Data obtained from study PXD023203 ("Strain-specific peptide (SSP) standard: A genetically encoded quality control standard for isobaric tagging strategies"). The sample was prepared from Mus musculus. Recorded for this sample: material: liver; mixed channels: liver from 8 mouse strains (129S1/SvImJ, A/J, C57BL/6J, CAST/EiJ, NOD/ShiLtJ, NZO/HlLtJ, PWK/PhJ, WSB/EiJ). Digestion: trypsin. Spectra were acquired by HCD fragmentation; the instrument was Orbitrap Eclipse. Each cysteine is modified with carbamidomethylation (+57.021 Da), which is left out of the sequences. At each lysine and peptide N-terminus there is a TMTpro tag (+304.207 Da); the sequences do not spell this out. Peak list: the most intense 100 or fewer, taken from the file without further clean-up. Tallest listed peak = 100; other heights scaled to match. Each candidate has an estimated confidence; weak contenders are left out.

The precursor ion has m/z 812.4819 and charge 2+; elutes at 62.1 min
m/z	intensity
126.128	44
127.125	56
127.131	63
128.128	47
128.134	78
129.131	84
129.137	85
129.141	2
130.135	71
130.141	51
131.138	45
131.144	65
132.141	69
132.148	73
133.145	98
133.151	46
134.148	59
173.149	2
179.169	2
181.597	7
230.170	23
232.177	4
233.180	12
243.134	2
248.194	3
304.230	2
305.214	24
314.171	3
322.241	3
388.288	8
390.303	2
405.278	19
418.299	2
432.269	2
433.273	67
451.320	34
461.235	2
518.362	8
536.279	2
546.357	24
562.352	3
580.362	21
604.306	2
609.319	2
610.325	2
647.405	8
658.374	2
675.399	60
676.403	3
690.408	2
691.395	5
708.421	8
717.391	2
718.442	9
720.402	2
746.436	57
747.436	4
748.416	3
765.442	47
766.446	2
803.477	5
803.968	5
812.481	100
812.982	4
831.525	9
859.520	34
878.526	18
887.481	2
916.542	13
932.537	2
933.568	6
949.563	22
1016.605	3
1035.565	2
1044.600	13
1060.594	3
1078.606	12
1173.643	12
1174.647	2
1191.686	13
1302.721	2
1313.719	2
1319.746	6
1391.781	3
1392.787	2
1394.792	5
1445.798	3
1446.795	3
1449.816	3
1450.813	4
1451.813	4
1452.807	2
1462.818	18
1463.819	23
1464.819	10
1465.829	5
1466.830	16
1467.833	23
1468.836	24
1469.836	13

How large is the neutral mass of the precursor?
That works out to 1622.949 Da: (m/z − 1.00728) × 2.

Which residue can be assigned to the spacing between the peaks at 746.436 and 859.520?
A gap of 113.084 fits leucine or isoleucine (L/I), residue mass 113.084.

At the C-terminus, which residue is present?
Lysine (K).

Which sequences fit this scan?
QLEALGQEK - near certain

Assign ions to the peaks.
prec++ (812.481) | tag reporter (133.145) | tag reporter (129.137) | tag reporter (129.131) | tag reporter (128.134) | tag reporter (132.148) | tag reporter (130.135) | tag reporter (132.141) | b1 (433.273) | tag reporter (131.144) | tag reporter (127.131) | b3 (675.399) | tag reporter (134.148) | b4 (746.436) | tag reporter (127.125) | tag reporter (130.141) | tag reporter (128.128) | y4 (765.442) | tag reporter (133.151) | tag reporter (131.138) | tag reporter (126.128) | y1 (451.320) | b5 (859.520) | tag ion (305.214) | b2 (546.357) | y6 (949.563) | y2 (580.362) | a1 (405.278) | y5 (878.526) | b7 (1044.600) | y8 (1191.686) | b6 (916.542) | y7 (1078.606) | b8 (1173.643) | a4 (718.442) | a5 (831.525) | a3 (647.405) | y3 (708.421) | a2 (518.362) | prec-H2O++ (803.477) | prec-NH3++ (803.968) | y3-NH3 (691.395) | prec++ isotope (812.982) | y4-H2O (747.436) | y2-H2O (562.352) | a7 (1016.605) | internal LEA (314.171) | y7-H2O (1060.594) | y4-NH3 (748.416) | b3 isotope (676.403) | y3-H2O (690.408) | internal LE (243.134) | y4 isotope (766.446) | tag reporter (129.141) | b3-NH3 (658.374) | b8 isotope (1174.647) | y6-NH3 (932.537)

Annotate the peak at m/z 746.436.
The peak at m/z 746.436 comes from b4, that is, the first 4 residues (QLEA), charge 1+.

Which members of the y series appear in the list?
y1, y2, y3, y4, y5, y6, y7 and y8.

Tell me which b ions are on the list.
b1, b2, b3, b4, b5, b6, b7 and b8.